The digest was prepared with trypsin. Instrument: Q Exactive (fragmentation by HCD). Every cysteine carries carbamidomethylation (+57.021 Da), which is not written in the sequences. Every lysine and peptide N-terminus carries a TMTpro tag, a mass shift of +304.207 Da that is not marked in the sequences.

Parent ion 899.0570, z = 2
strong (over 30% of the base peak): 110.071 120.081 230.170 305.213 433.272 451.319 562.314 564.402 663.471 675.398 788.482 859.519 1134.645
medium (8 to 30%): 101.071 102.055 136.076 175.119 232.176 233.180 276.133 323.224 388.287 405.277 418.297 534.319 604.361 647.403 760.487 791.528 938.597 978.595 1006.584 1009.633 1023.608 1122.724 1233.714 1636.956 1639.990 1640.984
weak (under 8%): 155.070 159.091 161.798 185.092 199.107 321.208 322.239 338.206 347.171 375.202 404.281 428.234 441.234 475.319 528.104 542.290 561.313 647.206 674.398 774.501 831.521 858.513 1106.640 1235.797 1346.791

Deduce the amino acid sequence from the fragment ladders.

A neutral mass of 1796.099 Da follows from the precursor at m/z 899.0570 with charge 2+.

For the y series, read from the C-terminus and start from water plus a proton (19.018):
y1 451.319: +432.301 = K(+304.21)
y2 564.402: +113.083 = L/I
y3 663.471: +99.069 = V
y4 791.528: +128.057 = Q
y5 938.597: +147.069 = F
y6 1009.633: +71.036 = A
y7 1122.724: +113.091 = L/I
y8 1235.797: +113.073 = L/I
Step from the last y ion to MH+: 561.31 = perhaps A + W, or C(+57.02) + P, or E + Q, after taking off the terminal +304.21 (order unknown)

b series, N-terminal end first, starting from the mass of a proton (1.007):
b1 433.272: +432.265 = Q with the terminal +304.21
b2 562.314: +129.042 = E
b3 675.398: +113.084 = L/I
b4 788.482: +113.084 = L/I
b5 859.519: +71.037 = A
b6 1006.584: +147.065 = F
b7 1134.645: +128.061 = Q
b8 1233.714: +99.069 = V
b9 1346.791: +113.077 = L/I
Step from the last b ion to MH+ less water: 432.31 = K(+304.21)

Sequence matched: QELLAFQVLK (theoretical mass 1796.106 Da). The steps do not tell L from I, so the letters chosen there are not shown by the ladders.

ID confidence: 99%
Peak identities:
m/z 451.32: y1
m/z 564.40: y2
m/z 663.47: y3
m/z 791.53: y4
m/z 938.60: y5
m/z 1009.63: y6
m/z 1122.72: y7
m/z 1235.80: y8
m/z 433.27: b1
m/z 562.31: b2
m/z 675.40: b3
m/z 788.48: b4
m/z 859.52: b5
m/z 1006.58: b6
m/z 1134.65: b7
m/z 1233.71: b8
m/z 1346.79: b9
m/z 774.50: y4-NH3
m/z 405.28: a1
m/z 534.32: a2
m/z 647.40: a3
m/z 760.49: a4
m/z 831.52: a5
m/z 978.60: a6
m/z 276.13: internal FQ
m/z 347.17: internal AFQ
m/z 375.20: internal FQV
m/z 101.07: immonium Q
m/z 102.06: immonium E
m/z 120.08: immonium F
m/z 305.21: cleaved tag